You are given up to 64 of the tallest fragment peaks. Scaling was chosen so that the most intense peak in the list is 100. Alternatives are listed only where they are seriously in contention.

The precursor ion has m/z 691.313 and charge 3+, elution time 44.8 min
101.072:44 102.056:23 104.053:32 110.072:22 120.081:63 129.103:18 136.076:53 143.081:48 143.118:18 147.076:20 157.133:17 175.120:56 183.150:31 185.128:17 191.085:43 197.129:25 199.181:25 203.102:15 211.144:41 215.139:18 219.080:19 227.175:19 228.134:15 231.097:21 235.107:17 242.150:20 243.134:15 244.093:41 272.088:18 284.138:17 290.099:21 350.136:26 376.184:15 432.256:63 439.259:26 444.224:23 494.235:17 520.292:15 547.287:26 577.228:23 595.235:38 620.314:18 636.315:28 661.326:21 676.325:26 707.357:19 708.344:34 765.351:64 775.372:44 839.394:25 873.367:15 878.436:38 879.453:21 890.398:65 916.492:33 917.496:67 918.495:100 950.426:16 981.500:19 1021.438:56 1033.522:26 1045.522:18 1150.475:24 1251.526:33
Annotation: 175.120 -> y1 +R | 432.256 -> y4 +GSL | 547.287 -> y5 +D | 661.326 -> y6 +N | 775.372 -> y7 +N | 890.398 -> y8 +D | 1021.438 -> y9 +M | 1150.475 -> y10 +E | 1251.526 -> y11 +T | 290.099 -> b3 +SSD | 595.235 -> b6 +YAA | 873.367 -> y8-NH3 | 272.088 -> b3-H2O | 577.228 -> b6-H2O | 147.076 -> a2 | 350.136 -> int DYA | 102.056 -> E immonium | 104.053 -> M immonium | 136.076 -> Y immonium
Top hit: SSDYAAIITEMDNNDGSLR
Certainty: 99%
Chemical formula: C84H134N24O35S
Theoretical neutral mass: 2070.9164 Da
Matched intensity: 34%
Bond coverage: 11 of 18
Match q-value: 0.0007
Neutral mass: 2070.917 Da
Stretches of unproven order: S1-D3, Y4-A6, G16-L18

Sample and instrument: Peptides were produced with trypsin as the protease. The instrument in this experiment was Q Exactive.